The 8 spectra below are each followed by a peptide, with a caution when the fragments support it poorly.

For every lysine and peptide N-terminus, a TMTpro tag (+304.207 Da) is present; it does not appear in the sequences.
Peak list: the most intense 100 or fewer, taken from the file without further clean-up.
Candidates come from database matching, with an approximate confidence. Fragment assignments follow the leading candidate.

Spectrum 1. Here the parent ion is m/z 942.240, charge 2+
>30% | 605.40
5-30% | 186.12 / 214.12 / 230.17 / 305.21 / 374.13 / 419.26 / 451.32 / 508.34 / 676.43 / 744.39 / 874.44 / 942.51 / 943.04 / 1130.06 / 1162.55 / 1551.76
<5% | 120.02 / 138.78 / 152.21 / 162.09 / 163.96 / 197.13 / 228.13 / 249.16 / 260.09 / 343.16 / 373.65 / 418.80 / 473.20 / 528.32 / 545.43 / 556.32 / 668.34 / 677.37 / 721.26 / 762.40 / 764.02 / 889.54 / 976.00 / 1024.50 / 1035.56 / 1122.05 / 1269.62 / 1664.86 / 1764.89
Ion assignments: none made
Possible identities: no confident match

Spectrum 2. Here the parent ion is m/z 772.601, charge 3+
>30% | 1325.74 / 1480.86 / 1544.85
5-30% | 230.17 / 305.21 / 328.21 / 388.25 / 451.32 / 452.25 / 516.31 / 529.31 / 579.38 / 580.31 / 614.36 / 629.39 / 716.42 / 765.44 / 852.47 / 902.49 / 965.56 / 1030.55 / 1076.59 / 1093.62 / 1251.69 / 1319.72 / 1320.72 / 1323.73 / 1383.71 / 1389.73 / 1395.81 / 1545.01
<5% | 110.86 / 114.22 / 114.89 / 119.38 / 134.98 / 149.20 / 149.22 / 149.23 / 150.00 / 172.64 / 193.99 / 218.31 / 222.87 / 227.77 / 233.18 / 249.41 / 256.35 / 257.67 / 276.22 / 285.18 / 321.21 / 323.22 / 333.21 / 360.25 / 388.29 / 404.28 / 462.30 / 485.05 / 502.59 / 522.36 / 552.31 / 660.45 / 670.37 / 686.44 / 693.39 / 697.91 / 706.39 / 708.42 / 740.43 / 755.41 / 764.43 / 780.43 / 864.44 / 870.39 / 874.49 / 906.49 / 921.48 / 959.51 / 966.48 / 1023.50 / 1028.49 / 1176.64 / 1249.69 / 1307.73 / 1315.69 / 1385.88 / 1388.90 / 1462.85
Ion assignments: none made
Possible identities: not identified

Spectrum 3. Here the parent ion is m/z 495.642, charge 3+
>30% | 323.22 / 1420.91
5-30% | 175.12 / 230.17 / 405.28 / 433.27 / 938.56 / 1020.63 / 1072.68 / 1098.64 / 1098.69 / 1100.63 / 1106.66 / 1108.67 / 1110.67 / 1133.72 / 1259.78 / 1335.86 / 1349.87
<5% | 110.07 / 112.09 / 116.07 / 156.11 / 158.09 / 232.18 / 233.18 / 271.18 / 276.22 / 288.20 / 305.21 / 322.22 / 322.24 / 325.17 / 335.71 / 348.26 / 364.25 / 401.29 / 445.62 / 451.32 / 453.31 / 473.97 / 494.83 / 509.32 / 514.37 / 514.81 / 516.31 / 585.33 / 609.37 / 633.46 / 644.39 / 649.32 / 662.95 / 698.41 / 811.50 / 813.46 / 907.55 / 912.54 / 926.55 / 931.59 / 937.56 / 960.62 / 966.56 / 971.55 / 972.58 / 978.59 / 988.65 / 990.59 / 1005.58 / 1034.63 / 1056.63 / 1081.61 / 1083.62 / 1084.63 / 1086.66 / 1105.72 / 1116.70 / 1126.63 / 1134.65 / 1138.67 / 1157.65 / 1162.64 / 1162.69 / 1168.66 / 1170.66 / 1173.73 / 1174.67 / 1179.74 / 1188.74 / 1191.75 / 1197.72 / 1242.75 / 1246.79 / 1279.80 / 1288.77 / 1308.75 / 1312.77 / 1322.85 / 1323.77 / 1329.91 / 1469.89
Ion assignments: none made
Possible identities: no reliable match

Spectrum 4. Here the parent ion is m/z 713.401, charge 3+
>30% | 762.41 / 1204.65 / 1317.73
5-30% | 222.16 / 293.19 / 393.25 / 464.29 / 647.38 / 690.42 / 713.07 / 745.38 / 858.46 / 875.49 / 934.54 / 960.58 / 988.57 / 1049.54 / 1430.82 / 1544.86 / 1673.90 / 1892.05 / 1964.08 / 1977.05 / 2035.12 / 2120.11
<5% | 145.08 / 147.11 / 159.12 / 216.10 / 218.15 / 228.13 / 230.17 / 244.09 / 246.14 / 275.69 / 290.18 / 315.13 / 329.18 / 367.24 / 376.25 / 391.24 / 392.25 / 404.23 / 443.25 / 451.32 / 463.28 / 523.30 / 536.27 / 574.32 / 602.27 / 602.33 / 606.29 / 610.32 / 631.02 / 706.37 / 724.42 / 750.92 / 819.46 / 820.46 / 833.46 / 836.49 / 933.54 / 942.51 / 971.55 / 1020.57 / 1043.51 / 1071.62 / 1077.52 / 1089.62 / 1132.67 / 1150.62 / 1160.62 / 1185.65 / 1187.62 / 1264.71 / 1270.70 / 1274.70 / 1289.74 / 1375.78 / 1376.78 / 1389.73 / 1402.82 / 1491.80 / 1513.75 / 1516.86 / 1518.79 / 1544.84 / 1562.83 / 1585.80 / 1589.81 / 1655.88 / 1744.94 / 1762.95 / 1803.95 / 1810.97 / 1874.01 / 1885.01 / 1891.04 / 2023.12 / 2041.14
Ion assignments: none made
Possible identities: no reliable match

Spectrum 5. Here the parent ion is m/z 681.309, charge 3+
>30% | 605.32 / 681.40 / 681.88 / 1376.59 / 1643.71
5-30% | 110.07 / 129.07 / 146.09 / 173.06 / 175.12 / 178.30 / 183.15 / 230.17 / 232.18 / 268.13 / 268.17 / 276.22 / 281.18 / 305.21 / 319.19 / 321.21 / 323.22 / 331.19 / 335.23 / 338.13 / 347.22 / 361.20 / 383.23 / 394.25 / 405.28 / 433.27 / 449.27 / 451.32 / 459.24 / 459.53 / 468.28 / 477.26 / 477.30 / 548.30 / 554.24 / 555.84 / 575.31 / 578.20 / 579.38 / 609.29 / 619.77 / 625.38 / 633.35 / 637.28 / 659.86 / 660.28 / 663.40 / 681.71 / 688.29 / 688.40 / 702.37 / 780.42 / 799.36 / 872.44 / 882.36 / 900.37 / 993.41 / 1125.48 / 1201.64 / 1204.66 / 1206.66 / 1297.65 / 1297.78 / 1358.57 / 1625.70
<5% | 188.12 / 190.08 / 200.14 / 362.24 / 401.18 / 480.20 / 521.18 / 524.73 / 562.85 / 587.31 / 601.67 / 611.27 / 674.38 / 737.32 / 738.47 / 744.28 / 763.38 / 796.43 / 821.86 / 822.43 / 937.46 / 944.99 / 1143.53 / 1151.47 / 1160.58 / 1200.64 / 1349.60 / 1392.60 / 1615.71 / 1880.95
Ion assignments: none made
Possible identities: no peptide assigned

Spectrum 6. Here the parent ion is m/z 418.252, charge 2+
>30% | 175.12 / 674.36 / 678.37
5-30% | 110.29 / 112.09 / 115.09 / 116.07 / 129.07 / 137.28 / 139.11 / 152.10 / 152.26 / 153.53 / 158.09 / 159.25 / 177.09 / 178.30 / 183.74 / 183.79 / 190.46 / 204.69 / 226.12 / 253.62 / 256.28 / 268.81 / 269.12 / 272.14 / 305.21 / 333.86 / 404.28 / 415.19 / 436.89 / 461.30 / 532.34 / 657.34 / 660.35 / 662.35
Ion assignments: none made
Possible identities: none found

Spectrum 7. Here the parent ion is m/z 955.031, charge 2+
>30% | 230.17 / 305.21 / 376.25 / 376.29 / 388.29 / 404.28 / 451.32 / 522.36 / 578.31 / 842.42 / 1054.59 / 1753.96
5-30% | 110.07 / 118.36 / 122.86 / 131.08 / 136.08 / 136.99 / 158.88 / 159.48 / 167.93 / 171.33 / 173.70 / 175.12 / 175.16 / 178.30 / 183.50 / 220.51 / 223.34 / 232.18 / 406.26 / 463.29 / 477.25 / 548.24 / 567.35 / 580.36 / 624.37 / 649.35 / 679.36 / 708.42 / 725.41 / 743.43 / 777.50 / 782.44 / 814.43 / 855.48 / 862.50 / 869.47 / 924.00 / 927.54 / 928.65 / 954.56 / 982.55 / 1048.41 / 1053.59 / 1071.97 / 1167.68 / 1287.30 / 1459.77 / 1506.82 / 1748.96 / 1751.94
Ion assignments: none made
Possible identities: none found

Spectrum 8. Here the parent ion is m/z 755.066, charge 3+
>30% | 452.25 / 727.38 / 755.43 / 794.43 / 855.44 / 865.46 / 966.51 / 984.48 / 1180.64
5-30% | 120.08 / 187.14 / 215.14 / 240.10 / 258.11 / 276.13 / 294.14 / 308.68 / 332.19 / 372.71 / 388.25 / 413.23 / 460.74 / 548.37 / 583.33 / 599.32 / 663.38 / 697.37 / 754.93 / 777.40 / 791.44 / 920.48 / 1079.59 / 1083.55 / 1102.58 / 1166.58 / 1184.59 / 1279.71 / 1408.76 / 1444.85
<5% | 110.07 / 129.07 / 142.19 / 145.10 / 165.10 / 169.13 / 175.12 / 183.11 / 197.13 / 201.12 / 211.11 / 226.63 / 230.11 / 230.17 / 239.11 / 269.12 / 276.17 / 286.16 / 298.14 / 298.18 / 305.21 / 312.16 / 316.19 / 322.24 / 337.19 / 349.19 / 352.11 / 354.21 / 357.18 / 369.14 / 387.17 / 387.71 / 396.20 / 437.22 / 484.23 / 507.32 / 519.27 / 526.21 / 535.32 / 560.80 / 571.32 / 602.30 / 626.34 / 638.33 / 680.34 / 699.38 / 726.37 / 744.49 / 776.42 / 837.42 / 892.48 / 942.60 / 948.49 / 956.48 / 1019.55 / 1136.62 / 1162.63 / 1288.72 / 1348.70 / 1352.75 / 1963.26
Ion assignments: none made
Possible identities: unknown

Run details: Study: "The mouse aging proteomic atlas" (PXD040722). Organism of origin: Mus musculus. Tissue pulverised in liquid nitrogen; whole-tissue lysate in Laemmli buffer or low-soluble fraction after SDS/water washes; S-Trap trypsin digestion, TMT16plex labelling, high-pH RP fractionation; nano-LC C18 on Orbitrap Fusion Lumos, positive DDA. The protease used was trypsin. Spectra were acquired on Orbitrap Fusion Lumos.